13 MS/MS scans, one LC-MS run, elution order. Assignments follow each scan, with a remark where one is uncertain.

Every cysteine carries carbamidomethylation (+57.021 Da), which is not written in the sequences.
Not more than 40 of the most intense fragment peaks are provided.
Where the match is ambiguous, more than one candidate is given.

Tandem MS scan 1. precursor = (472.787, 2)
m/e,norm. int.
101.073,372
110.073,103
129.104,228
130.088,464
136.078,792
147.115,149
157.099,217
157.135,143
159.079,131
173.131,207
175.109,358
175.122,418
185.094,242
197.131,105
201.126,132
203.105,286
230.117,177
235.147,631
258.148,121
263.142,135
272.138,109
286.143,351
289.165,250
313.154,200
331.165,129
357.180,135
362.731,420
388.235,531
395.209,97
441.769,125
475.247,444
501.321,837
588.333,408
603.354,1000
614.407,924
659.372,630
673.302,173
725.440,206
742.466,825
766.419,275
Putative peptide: TTQLLVNR, probability 0.99
Modifications: none; Organism: Carnobacterium maltaromaticum; Order taken from the database: none
Matched peaks: 614.41 (y5), 501.32 (y4), 742.47 (y6), 388.24 (y3), 175.12 (y1), 101.07 (immonium Q), 175.11 (a2), 203.11 (b2), 289.17 (y2), 185.09 (b2-H2O), 725.44 (y6-NH3), 313.15 (b3-H2O), 331.17 (b3), 272.14 (y2-NH3)

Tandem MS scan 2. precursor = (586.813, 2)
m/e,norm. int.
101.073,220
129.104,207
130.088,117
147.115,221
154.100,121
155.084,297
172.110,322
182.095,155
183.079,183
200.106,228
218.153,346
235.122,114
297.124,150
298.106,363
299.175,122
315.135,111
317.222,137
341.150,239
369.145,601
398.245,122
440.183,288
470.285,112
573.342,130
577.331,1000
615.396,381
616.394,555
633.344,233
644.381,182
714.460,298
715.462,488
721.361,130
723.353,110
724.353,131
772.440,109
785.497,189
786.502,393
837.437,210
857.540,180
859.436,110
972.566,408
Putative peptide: LTSEGFYVAGK with an M+1 precursor, probability 0.35; alternatively something else, probability 0.65
Matched peaks: 147.12 (y1), 724.35 (y7-NH3), 130.09 (y1-NH3)

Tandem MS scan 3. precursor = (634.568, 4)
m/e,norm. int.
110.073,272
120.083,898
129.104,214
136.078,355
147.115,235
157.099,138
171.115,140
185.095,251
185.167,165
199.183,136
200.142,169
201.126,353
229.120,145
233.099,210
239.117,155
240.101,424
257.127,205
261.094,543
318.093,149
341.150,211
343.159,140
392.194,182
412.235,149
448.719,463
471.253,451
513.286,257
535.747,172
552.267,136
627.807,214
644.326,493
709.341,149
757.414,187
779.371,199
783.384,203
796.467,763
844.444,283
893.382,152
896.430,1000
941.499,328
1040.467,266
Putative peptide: QQFPSAEYHIAYASPSIMTHAGK with an M+1 precursor, probability 0.90
Modifications: none; Organism: Carnobacterium maltaromaticum; Order taken from the database: F3-S14, H20-G22
Matched peaks: 120.08 (immonium F), 644.33 (y6), 471.25 (y9^2), 240.10 (b2-NH3), 136.08 (immonium Y), 201.13 (int. SI), 941.50 (y9), 844.44 (y8), 110.07 (immonium H), 513.29 (y5), 185.10 (int. PS), 147.12 (y1), 129.10 (y1-H2O), 627.81 (b11-H2O^2), 233.10 (int. MT), 257.13 (b2), 757.41 (y7), 535.75 (b9-H2O^2), 239.12 (b2-H2O), 412.24 (y4), 709.34 (b12-H2O^2), 157.10 (int. PS-CO)

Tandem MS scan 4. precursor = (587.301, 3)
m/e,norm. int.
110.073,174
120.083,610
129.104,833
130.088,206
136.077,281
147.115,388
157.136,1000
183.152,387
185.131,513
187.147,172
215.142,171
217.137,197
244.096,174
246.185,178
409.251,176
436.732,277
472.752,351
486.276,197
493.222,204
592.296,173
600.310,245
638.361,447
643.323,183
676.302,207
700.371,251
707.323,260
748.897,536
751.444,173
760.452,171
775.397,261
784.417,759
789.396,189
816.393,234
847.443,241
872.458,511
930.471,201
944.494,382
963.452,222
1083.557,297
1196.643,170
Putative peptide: IGFNEPGTPFDVTTHK, probability 0.90
Modifications: none; Organism: Carnobacterium maltaromaticum; Order taken from the database: I1-E5, P6-T8, D11-V12, T13-H15
Matched peaks: 129.10 (y1-H2O), 120.08 (immonium F), 147.12 (y1), 944.49 (y8), 472.75 (y8^2), 700.37 (y6), 600.31 (y11^2), 847.44 (y7), 816.39 (b8), 130.09 (y1-NH3), 486.28 (y4), 110.07 (immonium H)

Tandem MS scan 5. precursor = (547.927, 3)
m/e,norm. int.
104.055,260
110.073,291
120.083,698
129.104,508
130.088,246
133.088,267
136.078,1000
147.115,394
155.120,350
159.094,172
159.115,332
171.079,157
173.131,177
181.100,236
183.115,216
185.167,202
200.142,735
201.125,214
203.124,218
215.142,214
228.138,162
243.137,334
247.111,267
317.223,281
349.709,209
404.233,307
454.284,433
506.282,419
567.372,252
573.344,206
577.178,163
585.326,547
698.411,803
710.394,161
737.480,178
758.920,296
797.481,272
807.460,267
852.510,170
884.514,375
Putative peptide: MNN[Deamidated]M[Oxidation]SYSVLMHGLK, probability 0.40; alternatively M[Oxidation]N[Deamidated]NMSYSVLMHGLK, probability 0.40; alternatively M[Oxidation]NN[Deamidated]MSYSVLMHGLK, probability 0.15
Matched peaks for the first candidate: 136.08 (immonium Y), 698.41 (y6), 585.33 (y5), 129.10 (y1-H2O), 454.28 (y4), 147.12 (y1), 884.51 (y8), 159.12 (y3^2), 110.07 (immonium H), 317.22 (y3), 797.48 (y7), 104.06 (immonium M), 130.09 (y1-NH3), 349.71 (y6^2), 577.18 (b5-H2O)

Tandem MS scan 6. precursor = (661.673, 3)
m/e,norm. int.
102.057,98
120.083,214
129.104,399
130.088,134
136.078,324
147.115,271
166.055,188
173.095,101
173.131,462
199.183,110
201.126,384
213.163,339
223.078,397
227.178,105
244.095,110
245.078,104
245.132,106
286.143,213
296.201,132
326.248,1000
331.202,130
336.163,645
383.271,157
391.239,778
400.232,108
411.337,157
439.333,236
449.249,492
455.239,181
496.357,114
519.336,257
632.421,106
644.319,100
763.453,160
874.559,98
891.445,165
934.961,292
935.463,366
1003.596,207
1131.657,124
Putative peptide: ISDEENYQEELLKPFK with an M+1 precursor, probability 0.99
Modifications: none; Organism: Carnobacterium maltaromaticum; Order taken from the database: D3-Y7, E10-L11, P14-F15
Matched peaks: 391.24 (y3), 173.13 (a2), 129.10 (y1-H2O), 201.13 (b2), 935.46 (y15^2+i), 136.08 (immonium Y), 934.96 (y15^2), 147.12 (y1), 519.34 (y4), 120.08 (immonium F), 1003.60 (y8), 891.45 (y14^2), 130.09 (y1-NH3), 1131.66 (y9), 632.42 (y5), 102.06 (immonium E), 874.56 (y7)

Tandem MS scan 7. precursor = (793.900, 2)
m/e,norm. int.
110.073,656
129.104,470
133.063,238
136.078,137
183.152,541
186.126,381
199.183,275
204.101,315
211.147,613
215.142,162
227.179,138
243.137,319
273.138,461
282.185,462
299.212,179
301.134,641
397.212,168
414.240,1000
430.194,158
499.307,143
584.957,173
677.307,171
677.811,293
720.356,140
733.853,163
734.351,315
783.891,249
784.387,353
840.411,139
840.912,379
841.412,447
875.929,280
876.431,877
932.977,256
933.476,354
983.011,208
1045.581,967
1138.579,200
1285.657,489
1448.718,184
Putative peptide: HYFEQFSFPQVR with an M+2 precursor, probability 0.45; alternatively something else, probability 0.55
Matched peaks: 110.07 (immonium H), 301.13 (b2), 273.14 (a2), 784.39 (prec-H2O^2+i), 783.89 (prec-H2O^2), 430.19 (b3-H2O), 499.31 (y4), 136.08 (immonium Y)

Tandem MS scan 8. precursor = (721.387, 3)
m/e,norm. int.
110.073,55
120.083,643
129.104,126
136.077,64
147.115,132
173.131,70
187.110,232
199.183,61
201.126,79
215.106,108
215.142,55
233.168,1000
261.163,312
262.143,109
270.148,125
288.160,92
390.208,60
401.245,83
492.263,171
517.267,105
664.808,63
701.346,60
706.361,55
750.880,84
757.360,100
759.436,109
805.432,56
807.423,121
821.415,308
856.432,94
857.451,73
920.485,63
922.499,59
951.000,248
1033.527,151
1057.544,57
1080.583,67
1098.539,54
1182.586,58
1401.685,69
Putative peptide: FISTVLVNTEHVPEGYLDK with an M+1 precursor, probability 0.99
Modifications: none; Organism: Carnobacterium maltaromaticum; Order taken from the database: F1-I2, S3-V5, N8-E10, P13-L17
Matched peaks: 233.17 (a2), 120.08 (immonium F), 261.16 (b2), 821.42 (y7), 951.00 (y17^2), 147.12 (y1), 129.10 (y1-H2O), 270.15 (int. STV-H2O), 807.42 (y14^2), 262.14 (y2), 288.16 (int. STV), 750.88 (y13^2), 401.25 (int. ISTV), 201.13 (int. IS), 173.13 (int. IS-CO), 1401.69 (y12), 136.08 (immonium Y), 920.49 (y8), 701.35 (y12^2), 1057.54 (y9), 110.07 (immonium H)

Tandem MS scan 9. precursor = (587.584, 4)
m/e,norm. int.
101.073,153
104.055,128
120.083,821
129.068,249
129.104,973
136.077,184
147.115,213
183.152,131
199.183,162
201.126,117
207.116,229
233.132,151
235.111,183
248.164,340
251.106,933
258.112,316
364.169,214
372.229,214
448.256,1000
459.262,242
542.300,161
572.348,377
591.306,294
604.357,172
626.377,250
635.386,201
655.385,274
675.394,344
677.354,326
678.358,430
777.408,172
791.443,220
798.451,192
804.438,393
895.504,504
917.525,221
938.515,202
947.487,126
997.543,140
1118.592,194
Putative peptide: GVMKPIPTLYKPLMSVDIDTK with an M+1 precursor, probability 0.90
Modifications: none; Organism: Carnobacterium maltaromaticum; Order taken from the database: G1-P5, P7-K11, P12-M14, S15-V16, D17-D19
Matched peaks: 129.10 (a2), 248.16 (y2), 591.31 (y5), 626.38 (b6), 917.53 (y16^2), 147.12 (y1), 1118.59 (y10), 136.08 (immonium Y), 777.41 (y7), 104.06 (immonium M)

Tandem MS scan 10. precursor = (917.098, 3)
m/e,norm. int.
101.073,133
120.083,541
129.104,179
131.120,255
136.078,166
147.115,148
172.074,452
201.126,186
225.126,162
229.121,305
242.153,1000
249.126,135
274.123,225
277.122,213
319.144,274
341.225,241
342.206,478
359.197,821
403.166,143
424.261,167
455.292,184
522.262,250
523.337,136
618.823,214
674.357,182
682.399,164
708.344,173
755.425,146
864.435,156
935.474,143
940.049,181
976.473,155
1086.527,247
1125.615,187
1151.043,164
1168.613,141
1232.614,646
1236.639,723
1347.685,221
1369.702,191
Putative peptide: GNFEEGYSGDSHVGTYLAGVWYPDK with an M+1 precursor, probability 0.99
Modifications: none; Organism: Carnobacterium maltaromaticum; Order taken from the database: G1-N2, G6-Y7, S8-V13, G14-L17, G19-V20, P23-D24
Matched peaks: 242.15 (int. LAG), 359.20 (y3), 120.08 (immonium F), 172.07 (b2), 319.14 (b3), 522.26 (y4), 1086.53 (y20^2), 341.23 (int. LAGV), 1369.70 (y12), 129.10 (y1-H2O), 708.34 (y5), 136.08 (immonium Y), 1151.04 (y21^2), 864.44 (y7), 976.47 (y18^2), 147.12 (y1), 935.47 (y8)

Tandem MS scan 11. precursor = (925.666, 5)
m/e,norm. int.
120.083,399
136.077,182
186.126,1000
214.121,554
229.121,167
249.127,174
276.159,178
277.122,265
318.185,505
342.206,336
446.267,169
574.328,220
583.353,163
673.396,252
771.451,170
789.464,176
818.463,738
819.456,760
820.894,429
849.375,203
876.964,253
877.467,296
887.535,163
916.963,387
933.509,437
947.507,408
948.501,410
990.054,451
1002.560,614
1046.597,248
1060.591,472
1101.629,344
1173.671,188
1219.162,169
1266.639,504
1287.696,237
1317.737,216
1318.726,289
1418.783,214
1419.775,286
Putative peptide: NVMDGYFDNSGYHLNVNVFTN[Deamidated]ELLLDAQAHPEKYPNLTIR with an M+1 precursor, probability 0.25; alternatively NVMDGYFDNSGYHLNVNVFTNELLLDAQAHPEKYPNLTIR with an M+2 precursor, probability 0.15; alternatively NVMDGYFDNSGYHLNVN[Deamidated]VFTNELLLDAQAHPEKYPNLTIR with an M+1 precursor, probability 0.05; alternatively NVMDGYFDNSGYHLN[Deamidated]VNVFTNELLLDAQAHPEKYPNLTIR with an M+1 precursor, probability 0.05; alternatively something else, probability 0.50
Matched peaks for the first candidate: 186.13 (a2), 819.46 (y14^2), 214.12 (b2), 990.05 (y17^2), 933.51 (y16^2), 120.08 (immonium F), 342.21 (int. LLD), 877.47 (y15^2+i), 876.96 (y15^2), 1046.60 (y18^2), 136.08 (immonium Y), 1219.16 (y21^2)

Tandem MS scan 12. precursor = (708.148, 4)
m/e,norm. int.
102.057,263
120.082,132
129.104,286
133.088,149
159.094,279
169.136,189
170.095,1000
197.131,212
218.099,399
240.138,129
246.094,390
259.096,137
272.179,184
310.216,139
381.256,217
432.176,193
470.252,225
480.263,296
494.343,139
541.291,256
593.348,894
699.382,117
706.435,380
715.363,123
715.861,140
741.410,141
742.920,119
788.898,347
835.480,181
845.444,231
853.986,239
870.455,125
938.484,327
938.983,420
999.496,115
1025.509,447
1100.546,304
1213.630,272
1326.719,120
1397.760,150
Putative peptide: HGTIALIEEGTPVIAIITEESIAGHTR with an M+1 precursor, probability 0.99
Modifications: none; Organism: Carnobacterium maltaromaticum; Order taken from the database: H1-A5, E9-T11, P12-I14, S21-I22, G24-R27
Matched peaks: 593.35 (b6), 706.44 (b7), 1100.55 (y10), 480.26 (b5), 1213.63 (y11), 102.06 (immonium E), 541.29 (y5), 853.99 (y16^2), 470.25 (y4), 381.26 (int. PVIA), 835.48 (b8), 1397.76 (y13), 741.41 (y7), 310.22 (int. PVI), 494.34 (int. PVIAI), 870.46 (y8), 1326.72 (y12), 742.92 (b15-H2O^2), 699.38 (y13^2), 999.50 (y9)

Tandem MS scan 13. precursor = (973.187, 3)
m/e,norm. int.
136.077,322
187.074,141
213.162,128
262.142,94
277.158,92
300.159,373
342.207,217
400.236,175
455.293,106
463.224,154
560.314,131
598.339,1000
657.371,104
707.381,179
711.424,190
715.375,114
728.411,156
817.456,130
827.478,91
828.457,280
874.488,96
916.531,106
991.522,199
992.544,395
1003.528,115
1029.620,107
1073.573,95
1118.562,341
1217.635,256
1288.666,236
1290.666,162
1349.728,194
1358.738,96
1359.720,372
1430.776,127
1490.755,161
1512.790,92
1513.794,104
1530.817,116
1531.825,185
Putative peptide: GLSKEEAIYLADLYGSNVTALFANIDK with an M+2 precursor, probability 0.90
Modifications: none; Organism: Carnobacterium maltaromaticum; Order taken from the database: G1-A7, L10-D12, G15-V18, T19-L21, A23-I25, D26-K27
Matched peaks: 992.54 (y9), 300.16 (int. LAD), 136.08 (immonium Y), 828.46 (b8), 991.52 (b9), 1349.73 (y13), 707.38 (y6), 1290.67 (b12), 463.22 (int. YLAD), 560.31 (y5), 715.38 (b7), 1513.79 (y14+i), 874.49 (y8-NH3), 262.14 (y2), 1512.79 (y14)

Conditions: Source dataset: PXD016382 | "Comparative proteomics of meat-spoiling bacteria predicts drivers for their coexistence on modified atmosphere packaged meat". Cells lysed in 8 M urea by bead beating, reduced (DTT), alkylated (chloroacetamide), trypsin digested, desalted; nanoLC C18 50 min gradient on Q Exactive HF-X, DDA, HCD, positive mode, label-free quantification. Recorded for this sample: material: bacterial cells; medium: meat simulation medium; time: exponential growth phase. Digest: trypsin. Mass spectrometer Q Exactive HF-X, fragmentation HCD.